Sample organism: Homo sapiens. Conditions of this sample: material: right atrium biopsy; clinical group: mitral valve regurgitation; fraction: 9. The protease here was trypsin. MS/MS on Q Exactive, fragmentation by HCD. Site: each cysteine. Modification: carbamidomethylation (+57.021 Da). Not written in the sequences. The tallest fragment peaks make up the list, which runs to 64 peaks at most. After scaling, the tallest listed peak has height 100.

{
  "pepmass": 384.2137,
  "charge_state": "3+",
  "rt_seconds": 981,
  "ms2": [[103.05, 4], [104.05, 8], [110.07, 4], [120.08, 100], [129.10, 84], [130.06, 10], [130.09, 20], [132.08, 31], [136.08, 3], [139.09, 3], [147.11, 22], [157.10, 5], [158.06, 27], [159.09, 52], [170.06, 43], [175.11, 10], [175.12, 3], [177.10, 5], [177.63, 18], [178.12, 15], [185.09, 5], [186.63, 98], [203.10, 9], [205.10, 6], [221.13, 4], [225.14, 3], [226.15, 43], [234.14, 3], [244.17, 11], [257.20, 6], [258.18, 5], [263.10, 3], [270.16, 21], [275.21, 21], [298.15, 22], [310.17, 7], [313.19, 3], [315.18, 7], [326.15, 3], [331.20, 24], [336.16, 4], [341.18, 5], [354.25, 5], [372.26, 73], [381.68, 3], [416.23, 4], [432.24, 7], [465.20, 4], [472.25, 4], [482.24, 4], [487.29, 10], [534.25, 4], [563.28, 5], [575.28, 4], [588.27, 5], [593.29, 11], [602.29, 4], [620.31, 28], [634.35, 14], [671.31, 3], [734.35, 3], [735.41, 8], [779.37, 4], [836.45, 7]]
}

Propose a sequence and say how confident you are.
WKTTFDPKK 99%

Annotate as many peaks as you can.
147.11 is y1 +K, 275.21 is y2 +K, 372.26 is y3 +P, 186.63 is y3 2+, 487.29 is y4 +D, 634.35 is y5 +F, 735.41 is y6 +T, 836.45 is y7 +T, 315.18 is b2 +WK, 416.23 is b3 +T, 779.37 is b6 +TFD, 129.10 is y1-H2O, 130.09 is y1-NH3, 257.20 is y2-H2O, 258.18 is y2-NH3, 354.25 is y3-H2O, 178.12 is y3-NH3 2+, 298.15 is b2-NH3, 381.68 is b6-NH3 2+, 175.11 is int. TT-CO, 185.09 is int. TT-H2O, 203.10 is int. TT, 226.15 is int. PK, 263.10 is int. FD, 313.19 is int. KTT-H2O, 331.20 is int. KTT, 341.18 is int. DPK, 465.20 is int. TTFD, 120.08 is Imm-F, 159.09 is Imm-W

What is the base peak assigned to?
m/z 120.08 is due to Imm-F, that is, the immonium ion of phenylalanine.

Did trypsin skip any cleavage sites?
2, after K2 and K8.